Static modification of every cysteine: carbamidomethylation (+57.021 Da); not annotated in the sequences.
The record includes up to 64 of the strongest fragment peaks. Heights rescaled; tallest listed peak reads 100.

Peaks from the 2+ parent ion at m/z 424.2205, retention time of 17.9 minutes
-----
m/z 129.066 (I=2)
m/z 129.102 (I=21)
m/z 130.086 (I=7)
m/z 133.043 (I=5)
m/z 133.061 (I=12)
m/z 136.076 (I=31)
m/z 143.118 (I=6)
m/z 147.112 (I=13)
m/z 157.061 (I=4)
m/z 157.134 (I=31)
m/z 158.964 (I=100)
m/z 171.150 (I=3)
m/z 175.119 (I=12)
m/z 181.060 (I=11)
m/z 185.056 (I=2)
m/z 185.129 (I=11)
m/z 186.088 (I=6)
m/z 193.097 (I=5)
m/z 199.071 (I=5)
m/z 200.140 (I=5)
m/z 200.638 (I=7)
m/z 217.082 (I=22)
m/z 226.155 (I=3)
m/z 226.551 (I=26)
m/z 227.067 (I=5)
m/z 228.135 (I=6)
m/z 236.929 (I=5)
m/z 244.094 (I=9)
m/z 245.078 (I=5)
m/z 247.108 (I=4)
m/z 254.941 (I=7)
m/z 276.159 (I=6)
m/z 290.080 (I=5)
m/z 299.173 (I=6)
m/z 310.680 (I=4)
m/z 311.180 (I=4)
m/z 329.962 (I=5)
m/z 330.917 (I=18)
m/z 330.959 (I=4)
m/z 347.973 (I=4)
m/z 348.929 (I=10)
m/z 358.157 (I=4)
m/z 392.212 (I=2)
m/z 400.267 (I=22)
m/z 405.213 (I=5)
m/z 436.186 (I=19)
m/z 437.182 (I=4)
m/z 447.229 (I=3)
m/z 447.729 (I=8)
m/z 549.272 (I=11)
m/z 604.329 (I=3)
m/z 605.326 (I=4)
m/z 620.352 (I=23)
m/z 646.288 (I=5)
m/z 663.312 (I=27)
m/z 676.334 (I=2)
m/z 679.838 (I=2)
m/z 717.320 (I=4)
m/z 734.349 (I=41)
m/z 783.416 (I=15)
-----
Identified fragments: y1-H2O = 129.102; y1-NH3 = 130.086; immonium C(cam) = 133.043; y1 = 147.112; a2 = 157.134; b2 = 185.129; y2 = 276.159; b3 = 299.173; y3 = 436.186; y4 = 549.272; y5-NH3 = 646.288; y5 = 663.312; y6-NH3 = 717.320; y6 = 734.349
First choice: IANLCEK
Certainty: confident
Not ruled out: none
Modified residues: only the fixed ones | Formula: C35H62N10O12S | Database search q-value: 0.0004 | Measured neutral mass: 846.426 Da | Residues whose order the peaks leave open: none

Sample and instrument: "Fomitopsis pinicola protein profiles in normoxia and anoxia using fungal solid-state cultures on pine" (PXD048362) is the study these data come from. The specimen is from Fomitopsis pinicola. The enzyme used for digestion was trypsin. Spectra were acquired on Orbitrap Exploris 480.